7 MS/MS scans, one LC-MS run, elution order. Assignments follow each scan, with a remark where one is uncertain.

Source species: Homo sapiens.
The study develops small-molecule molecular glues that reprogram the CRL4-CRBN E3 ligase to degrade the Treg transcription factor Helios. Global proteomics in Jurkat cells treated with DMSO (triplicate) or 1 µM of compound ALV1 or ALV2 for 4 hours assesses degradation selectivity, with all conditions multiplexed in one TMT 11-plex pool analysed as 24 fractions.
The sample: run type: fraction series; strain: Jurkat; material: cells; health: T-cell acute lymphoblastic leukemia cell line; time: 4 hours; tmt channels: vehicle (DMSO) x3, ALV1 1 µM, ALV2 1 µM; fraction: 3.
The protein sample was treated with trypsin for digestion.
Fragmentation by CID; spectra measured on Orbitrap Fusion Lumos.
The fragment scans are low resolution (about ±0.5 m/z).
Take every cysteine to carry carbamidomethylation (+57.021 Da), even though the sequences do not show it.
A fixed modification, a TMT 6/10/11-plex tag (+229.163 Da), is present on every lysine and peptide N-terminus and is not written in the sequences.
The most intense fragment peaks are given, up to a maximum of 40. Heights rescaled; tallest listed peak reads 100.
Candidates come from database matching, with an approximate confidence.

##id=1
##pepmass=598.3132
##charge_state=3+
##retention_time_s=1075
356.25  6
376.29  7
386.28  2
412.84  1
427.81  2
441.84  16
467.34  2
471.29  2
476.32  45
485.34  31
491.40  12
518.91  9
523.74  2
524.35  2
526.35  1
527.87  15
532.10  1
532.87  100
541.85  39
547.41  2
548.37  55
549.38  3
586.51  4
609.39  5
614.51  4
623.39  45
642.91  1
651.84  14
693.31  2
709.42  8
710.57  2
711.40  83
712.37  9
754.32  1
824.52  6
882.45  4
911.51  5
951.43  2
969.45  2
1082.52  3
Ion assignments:
y1+ +K 376.29
y2+ +D 491.40
y3+ +G 548.37
y4+ +Y 711.40
y4++ 356.25
y5+ +I 824.52
y6+ +S 911.51
b7+ 882.45
b7++ 441.84
b8+ +S 969.45
b8++ 485.34
b9+ +I 1082.52
b9++ 541.85
b10++ +Y 623.39
b11++ +G 651.84
b12++ +D 709.42
b8-H2O++ 476.32
b9-H2O++ 532.87
b10-H2O++ 614.51
y3+ M+1 549.38
y4+ M+1 712.37
Candidate peptides:
1. HDGTGGQSIYGDK, 99%

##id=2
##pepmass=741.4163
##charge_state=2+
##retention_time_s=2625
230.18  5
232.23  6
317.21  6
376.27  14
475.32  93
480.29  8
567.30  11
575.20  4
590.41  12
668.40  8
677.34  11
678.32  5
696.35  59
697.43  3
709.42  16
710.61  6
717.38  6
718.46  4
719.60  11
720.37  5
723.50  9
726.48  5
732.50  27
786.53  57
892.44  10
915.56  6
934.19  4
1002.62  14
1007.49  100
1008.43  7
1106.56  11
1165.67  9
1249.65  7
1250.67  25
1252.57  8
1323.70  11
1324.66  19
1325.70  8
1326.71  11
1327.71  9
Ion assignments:
y1+ +K 376.27
y2+ +V 475.32
y3+ +D 590.41
y5+ +PV 786.53
y6+ +E 915.56
y7+ +S 1002.62
y8+ +Y 1165.67
b1+ +S 317.21
b2+ +Y 480.29
b3+ +S 567.30
b4+ +E 696.35
b6+ +PV 892.44
b7+ +D 1007.49
b8+ +V 1106.56
a4+ 668.40
precursor-H2O++ 732.50
b4+ M+1 697.43
b7+ M+1 1008.43
Candidate peptides:
1. SYSEPVDVK, 99%

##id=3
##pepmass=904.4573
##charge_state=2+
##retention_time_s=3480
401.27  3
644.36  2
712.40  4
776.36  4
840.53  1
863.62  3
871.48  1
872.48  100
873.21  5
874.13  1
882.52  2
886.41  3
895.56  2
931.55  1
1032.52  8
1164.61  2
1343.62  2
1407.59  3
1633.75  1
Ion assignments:
y9+ 1032.52
b5+ 776.36
b9+ 1164.61
b13+ 1633.75
precursor-H2O++ 895.56
Candidate peptides:
1. GNLM(+15.99)DTSAEQDLIR, 90%

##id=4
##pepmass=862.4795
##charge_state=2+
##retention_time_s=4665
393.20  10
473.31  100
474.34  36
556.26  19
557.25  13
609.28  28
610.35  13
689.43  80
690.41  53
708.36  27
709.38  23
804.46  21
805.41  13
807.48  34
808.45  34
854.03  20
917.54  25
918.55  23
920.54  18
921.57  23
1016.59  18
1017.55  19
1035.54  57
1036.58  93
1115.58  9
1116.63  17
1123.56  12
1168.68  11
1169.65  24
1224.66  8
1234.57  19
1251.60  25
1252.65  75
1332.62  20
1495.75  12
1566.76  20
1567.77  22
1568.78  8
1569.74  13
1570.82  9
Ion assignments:
y2+ +PK 473.31
y4+ +SE 689.43
y5+ +D 804.46
y6+ +L 917.54
y7+ +V 1016.59
y8+ +V 1115.58
b1+ +Y 393.20
b3+ +SE 609.28
b4+ +V 708.36
b5+ +V 807.48
b6+ +L 920.54
b7+ +D 1035.54
b9+ +SE 1251.60
b7-H2O+ 1017.55
y2+ M+1 474.34
b3+ M+1 610.35
y5+ M+1 805.41
Candidate peptides:
1. YSEVVLDSEPK, 99%

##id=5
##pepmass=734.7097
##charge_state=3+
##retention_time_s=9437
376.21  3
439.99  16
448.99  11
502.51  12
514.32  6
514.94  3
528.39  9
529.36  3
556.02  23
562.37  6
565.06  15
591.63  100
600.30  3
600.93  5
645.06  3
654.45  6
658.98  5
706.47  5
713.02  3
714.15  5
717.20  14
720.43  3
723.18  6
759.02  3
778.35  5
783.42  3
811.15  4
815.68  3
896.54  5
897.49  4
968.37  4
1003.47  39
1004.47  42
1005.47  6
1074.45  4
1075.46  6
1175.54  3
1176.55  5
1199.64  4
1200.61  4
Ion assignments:
y7+ 1003.47
y7++ 502.51
y8+ +A 1074.45
y9+ +T 1175.54
b4+ 528.39
b7+ +PGT 783.42
b8+ +L 896.54
b8++ 448.99
b9++ +M 514.32
b10++ +T 565.06
b11+ +A 1199.64
b11++ 600.30
b10-H2O++ 556.02
b11-H2O++ 591.63
b4+ M+1 529.36
b8+ M+1 897.49
Candidate peptides:
1. VAGAPGTLMTAPEYYEFR, 90%

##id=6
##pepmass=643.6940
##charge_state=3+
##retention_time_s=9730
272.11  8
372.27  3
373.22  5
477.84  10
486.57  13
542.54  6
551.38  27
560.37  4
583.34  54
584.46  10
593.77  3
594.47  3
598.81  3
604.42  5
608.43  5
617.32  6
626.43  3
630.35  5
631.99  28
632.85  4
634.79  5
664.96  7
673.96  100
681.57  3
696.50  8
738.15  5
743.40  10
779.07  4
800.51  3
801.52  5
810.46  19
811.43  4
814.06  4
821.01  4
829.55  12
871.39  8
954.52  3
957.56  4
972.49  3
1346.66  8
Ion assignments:
y2+ +PR 272.11
y3+ +T 373.22
y5+ +PL 583.34
y6+ +L 696.50
y7+ +N 810.46
y8+ +F 957.56
y10++ +QT 593.77
b4+ 630.35
b5+ +I 743.40
b6+ +Q 871.39
b7+ +T 972.49
b7++ 486.57
b8++ +F 560.37
b9++ +N 617.32
b10+ +L 1346.66
b10++ 673.96
b12++ +PL 779.07
b13++ +T 829.55
b7-H2O+ 954.52
b7-H2O++ 477.84
b8-H2O++ 551.38
b9-H2O++ 608.43
b10-H2O++ 664.96
y5+ M+1 584.46
y7+ M+1 811.43
Candidate peptides:
1. EDVGIQTFNLPLTPR, 99%

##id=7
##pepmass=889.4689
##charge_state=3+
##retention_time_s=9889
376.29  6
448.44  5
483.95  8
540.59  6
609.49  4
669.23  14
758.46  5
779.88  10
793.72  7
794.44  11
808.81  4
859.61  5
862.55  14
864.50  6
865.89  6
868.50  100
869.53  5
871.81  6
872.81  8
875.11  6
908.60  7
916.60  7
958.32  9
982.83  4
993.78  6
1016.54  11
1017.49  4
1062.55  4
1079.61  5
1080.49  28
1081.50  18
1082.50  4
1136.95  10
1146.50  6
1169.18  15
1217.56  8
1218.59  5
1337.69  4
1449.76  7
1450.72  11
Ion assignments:
y9+ 1080.49
y10+ +H 1217.56
y10++ 609.49
y20+++ 779.88
b7++ 483.95
b8+ +L 1079.61
b10++ +QE 669.23
b11+ +L 1449.76
y13++ or b12++ 794.44
y9+ M+1 1081.50
y10+ M+1 1218.59
Candidate peptides:
1. TPPQLEALQELHPYM(+15.99)EGAQLR, 60%